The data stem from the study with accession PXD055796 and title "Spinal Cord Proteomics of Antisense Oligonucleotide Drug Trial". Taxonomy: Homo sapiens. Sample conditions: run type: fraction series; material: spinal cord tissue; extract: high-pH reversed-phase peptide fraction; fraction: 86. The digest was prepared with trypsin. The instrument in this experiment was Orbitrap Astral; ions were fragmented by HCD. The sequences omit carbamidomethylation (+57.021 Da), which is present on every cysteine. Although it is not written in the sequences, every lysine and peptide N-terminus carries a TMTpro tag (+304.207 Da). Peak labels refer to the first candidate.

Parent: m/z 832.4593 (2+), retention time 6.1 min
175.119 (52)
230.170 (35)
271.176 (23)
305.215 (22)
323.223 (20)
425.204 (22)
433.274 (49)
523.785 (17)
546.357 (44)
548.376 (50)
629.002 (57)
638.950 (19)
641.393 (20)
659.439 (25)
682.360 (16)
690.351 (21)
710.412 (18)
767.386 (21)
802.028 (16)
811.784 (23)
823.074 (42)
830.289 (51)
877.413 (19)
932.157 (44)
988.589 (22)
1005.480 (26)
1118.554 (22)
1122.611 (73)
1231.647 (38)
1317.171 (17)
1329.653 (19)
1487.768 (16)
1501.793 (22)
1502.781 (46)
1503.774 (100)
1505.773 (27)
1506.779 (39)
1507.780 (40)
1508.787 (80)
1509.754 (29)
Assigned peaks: 175.12: y1 +R, 877.41: y8, 1005.48: y9 +Q, 1118.55: y10 +L, 1231.65: y11 +L, 433.27: b1 +Q, 546.36: b2 +L, 659.44: b3 +L, 988.59: b7, 271.18: y2-NH3, 305.22: whole tag
Sequences that fit:
- QLLQGGSEQMLR [high]
Chemical formula: C64[13C]7H123N19[15N]2O22S
Precursor mass error: -0.4 ppm
Share of listed intensity explained: 26%
Cleavages seen: 6 of 11
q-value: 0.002
Protein: Unconventional myosin-Id (MYO1D, O94832)
Position in protein: 206-217
Protein's organism: Homo sapiens
Precursor neutral mass: 1662.904 Da